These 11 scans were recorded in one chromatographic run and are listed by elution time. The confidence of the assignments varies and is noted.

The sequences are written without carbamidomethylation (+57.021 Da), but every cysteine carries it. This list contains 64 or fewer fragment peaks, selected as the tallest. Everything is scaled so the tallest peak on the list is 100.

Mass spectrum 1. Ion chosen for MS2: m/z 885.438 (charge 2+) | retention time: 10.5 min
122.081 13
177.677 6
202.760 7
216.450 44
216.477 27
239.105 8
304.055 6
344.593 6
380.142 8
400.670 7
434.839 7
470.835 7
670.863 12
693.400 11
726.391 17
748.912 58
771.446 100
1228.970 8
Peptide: FDEYGSSGRPRRSAGK (confidence 60%) / other (confidence 40%)
What each peak is: y7 (771.446)

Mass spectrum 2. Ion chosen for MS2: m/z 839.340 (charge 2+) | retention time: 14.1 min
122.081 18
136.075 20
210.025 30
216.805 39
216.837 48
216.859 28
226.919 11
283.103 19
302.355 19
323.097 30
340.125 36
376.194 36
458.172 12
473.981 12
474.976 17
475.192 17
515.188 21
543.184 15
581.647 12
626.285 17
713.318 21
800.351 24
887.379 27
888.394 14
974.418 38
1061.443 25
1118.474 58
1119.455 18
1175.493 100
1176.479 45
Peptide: ADEQMESMTYSTER (confidence 60%) / other (confidence 40%)
What each peak is: immonium Y (136.075); y7 (887.379); y8 (974.418)

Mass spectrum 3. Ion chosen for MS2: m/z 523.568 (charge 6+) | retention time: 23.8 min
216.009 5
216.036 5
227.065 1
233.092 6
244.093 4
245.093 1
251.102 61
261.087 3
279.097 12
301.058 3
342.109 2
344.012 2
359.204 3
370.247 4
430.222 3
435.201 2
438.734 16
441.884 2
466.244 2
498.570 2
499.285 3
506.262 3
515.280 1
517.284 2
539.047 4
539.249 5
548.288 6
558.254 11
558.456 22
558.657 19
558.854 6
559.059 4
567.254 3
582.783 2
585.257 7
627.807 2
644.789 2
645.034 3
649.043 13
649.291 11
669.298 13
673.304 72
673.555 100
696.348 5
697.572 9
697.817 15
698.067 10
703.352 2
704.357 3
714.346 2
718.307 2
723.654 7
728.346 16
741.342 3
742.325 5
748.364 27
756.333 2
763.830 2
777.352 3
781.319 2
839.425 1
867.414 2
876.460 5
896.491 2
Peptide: DYAPPPRDYTYRDYGHSSSRDDYPSR (confidence 60%) / other (confidence 40%)
What each peak is: a2 (251.102); b2-H2O (261.087); b2 (279.097); y3 (359.204); y10++ (585.257); y11-H2O++ (644.789); y12-H2O++ (673.304); y18+++ (742.325); b12++ (748.364); y13++ (763.830)
Probably mixed in: GLKAELMER, charge 2, m/z 523.79; its peaks: b4 (370.247); y3 (435.201); b5 (499.285); y4 (548.288); y7 (876.460)

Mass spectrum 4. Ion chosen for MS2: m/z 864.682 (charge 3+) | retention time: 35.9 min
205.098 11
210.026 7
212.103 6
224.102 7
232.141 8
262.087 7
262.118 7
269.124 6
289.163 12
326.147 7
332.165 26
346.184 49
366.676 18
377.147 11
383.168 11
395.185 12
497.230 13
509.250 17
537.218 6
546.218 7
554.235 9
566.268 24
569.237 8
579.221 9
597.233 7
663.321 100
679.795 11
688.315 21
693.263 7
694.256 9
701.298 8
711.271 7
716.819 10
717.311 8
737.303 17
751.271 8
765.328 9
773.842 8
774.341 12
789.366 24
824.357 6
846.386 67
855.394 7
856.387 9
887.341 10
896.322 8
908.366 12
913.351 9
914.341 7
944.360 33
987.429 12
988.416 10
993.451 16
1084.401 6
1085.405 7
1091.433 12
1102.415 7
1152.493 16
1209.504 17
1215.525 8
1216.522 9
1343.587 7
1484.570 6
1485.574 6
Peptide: CNSGFALDMEERNCTDIDECR (confidence 55%) / other (confidence 45%)
What each peak is: y4 (579.221); y7 (908.366); y14-NH3++ (913.351); y20++ (1216.522)

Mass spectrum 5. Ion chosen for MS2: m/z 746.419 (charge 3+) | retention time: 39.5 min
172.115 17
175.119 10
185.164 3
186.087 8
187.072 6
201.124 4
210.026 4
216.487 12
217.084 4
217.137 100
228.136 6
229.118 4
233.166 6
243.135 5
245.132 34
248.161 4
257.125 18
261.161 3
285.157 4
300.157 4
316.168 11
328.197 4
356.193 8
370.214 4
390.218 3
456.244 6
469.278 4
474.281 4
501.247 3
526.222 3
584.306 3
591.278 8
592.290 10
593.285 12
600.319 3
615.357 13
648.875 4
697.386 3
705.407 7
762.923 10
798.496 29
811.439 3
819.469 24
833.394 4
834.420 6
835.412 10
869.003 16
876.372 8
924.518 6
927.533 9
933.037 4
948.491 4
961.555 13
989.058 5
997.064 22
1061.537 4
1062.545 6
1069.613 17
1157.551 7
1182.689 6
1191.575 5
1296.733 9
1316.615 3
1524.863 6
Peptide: MIAGQVLDINLAAEPKVNRGK (confidence 99%)
Elemental formula: C97H169N29O29S
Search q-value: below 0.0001
What each peak is: internal-GQ (186.087); internal-LD-CO (201.124); a2 (217.137); internal-QV (228.136); internal-LD (229.118); b2 (245.132); internal-AGQ (257.125); internal-GQV (285.157); b3 (316.168); internal-AGQV (356.193); internal-QVLD (456.244); y4 (474.281); b5 (501.247); b6 (600.319); y12++ (648.875); y13++ (705.407); y14++ (762.923); y7 (798.496); y15++ (819.469); y16++ (869.003); y17-NH3++ (924.518); y8 (927.533); y17++ (933.037); y18++ (961.555); y19++ (997.064); y10 (1069.613); y11 (1182.689); y12 (1296.733); y14 (1524.863)

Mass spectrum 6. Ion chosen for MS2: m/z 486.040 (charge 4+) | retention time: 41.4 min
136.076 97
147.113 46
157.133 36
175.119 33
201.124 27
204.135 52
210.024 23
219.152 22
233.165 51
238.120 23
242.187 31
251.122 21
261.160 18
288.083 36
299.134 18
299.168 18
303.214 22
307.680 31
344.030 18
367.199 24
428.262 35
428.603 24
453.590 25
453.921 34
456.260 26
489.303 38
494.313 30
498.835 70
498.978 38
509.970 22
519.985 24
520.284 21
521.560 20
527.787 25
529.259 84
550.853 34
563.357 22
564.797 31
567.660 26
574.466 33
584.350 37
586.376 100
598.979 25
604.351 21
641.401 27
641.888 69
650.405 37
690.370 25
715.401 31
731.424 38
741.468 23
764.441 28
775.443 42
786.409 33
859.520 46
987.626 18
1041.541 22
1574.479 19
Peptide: LKGDDLQAIKKELTQIK (confidence 99%)
Elemental formula: C86H153N23O27
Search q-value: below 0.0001
What each peak is: y1 (147.113); b2 (242.187); internal-GDD (288.083); y4 (489.303); y8++ (494.313); y13+++ (509.970); b5 (529.259); y9++ (550.853); y10++ (586.376); y11-H2O++ (641.401); y11-NH3++ (641.888); y11++ (650.405); y6 (731.424); y7 (859.520); y8 (987.626)

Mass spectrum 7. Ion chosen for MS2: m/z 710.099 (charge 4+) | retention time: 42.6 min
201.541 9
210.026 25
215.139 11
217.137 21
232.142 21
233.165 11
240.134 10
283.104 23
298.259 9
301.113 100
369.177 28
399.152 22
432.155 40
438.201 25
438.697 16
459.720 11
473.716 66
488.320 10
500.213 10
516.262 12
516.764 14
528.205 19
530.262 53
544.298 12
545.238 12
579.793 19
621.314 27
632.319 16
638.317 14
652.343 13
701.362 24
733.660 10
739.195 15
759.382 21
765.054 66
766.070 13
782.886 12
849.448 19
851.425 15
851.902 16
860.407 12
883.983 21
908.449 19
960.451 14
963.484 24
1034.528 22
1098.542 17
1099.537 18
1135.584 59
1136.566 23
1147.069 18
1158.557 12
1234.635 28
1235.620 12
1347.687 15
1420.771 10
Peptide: DGQMLPGEDEPLHALVTANTMENVKK (confidence 90%)
Elemental formula: C120H197N33O42S2
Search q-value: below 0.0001
What each peak is: b3-H2O (283.104); b3 (301.113); internal-PGED (399.152); b4 (432.155); y4 (488.320); b5-NH3 (528.205); b5 (545.238); y13-NH3++ (701.362); y21+++ (765.054); y7 (849.448); b16++ (851.902); y8 (963.484); y9 (1034.528); y20++ (1098.542); y10 (1135.584); y21++ (1147.069); y11 (1234.635)

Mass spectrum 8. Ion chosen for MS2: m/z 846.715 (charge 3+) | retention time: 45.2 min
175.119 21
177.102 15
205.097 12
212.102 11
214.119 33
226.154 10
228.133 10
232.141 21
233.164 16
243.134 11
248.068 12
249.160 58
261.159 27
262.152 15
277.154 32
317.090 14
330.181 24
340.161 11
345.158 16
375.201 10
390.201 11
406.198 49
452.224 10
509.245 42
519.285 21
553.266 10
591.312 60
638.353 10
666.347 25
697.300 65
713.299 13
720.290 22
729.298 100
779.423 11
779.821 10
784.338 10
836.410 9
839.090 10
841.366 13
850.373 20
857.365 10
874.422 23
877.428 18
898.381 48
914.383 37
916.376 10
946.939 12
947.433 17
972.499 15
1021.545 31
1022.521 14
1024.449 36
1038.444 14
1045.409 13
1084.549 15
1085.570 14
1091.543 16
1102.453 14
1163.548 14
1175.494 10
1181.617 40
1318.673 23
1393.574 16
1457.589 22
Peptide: YIELFLNSTPGGGSGM[Oxidation]GGSGMGGYGR (confidence 98%)
Elemental formula: C108H164N30O37S2
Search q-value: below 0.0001
What each peak is: y1 (175.119); internal-PGG (212.102); internal-LN (228.133); y2 (232.141); internal-LF-CO (233.164); internal-IE (243.134); a2 (249.160); internal-LF (261.159); b2 (277.154); internal-FLN (375.201); internal-ELF (390.201); b3 (406.198); y4 (452.224); y5 (509.245); b4 (519.285); a5 (638.353); b5 (666.347); y7 (697.300); y17-H2O++ (720.290); y17++ (729.298); b6 (779.423); y18++ (779.821); y8 (784.338); y9 (841.366); y10 (898.381); y12-CH4SO (1038.444); y11 (1045.409); y12 (1102.453); y17 (1457.589)

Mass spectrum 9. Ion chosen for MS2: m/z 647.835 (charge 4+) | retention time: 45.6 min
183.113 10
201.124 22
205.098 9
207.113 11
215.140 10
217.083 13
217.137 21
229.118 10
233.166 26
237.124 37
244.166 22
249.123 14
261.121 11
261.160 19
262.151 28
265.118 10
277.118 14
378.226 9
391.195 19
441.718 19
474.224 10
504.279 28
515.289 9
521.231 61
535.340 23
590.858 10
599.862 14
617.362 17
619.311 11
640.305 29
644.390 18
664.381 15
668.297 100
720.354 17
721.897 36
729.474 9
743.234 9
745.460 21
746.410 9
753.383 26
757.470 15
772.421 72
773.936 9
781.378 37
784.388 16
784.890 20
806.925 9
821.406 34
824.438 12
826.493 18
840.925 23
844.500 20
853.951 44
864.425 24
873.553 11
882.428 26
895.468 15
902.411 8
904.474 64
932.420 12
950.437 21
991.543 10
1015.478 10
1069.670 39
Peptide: RGFCFITYTDEEPVKKLLESR (confidence 99%)
Elemental formula: C116H182N30O35S
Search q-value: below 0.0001
What each peak is: internal-GF (205.098); internal-IT (215.140); internal-TD (217.083); internal-FI-CO (233.166); internal-TY-CO (237.124); b4++ (261.121); internal-FI (261.160); y2 (262.151); internal-TY (265.118); y3 (391.195); b7++ (441.718); y4 (504.279); b4 (521.231); y9++ (535.340); y10-H2O++ (590.858); y10++ (599.862); y5 (617.362); a5 (640.305); y11++ (664.381); b5 (668.297); y12++ (721.897); y6 (745.460); a6 (753.383); y13++ (772.421); b6 (781.378); y14++ (853.951); b7-H2O (864.425); y7 (873.553); b7 (882.428); y15-H2O++ (895.468); y15++ (904.474); y9 (1069.670)

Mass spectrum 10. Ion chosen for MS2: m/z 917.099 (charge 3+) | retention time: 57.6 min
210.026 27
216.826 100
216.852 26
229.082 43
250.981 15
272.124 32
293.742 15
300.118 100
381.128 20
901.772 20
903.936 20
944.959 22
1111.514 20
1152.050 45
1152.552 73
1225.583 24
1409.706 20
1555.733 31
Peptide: [Acetyl]-ADAFGDELFSVFEGDSTTAAGTKKDK (confidence 60%) / other (confidence 40%)
What each peak is: b2 (229.082); a3 (272.124); b3 (300.118); y18++ (944.959); y22++ (1152.050); y22++ isotope (1152.552); y23++ (1225.583); y15 (1555.733)

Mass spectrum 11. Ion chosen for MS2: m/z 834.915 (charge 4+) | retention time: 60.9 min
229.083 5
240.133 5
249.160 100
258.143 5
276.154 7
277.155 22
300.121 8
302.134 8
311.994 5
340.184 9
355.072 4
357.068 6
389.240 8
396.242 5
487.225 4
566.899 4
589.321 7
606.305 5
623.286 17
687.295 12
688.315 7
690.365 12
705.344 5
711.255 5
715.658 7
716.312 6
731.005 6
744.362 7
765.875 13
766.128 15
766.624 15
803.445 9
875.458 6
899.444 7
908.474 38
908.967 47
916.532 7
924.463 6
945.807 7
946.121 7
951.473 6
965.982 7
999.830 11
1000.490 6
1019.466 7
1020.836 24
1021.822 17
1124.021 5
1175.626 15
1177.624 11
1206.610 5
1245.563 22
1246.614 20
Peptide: YLPELM[Oxidation]AEKDSLDPSFTHAMQLLTAEIEK (confidence 90%)
Elemental formula: C148H234N34O49S2
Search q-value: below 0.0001
What each peak is: a2 (249.160); y2-H2O (258.143); y2 (276.154); b2 (277.155); internal-DPS (300.121); internal-TAE (302.134); internal-LPE (340.184); y3 (389.240); internal-PELM[Oxidation] (487.225); y5 (589.321); y6 (690.365); y27++++ (765.875); y27++++ isotope (766.128); y7 (803.445); y16++ (908.474); y8 (916.532); y17++ (965.982); y27+++ (1020.836); y10 (1175.626)

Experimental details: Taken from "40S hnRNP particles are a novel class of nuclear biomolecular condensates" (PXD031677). Sampled organism(s): Homo sapiens. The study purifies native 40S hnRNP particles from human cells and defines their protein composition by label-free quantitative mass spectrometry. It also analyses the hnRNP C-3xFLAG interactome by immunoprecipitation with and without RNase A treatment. The proteins were cleaved with trypsin.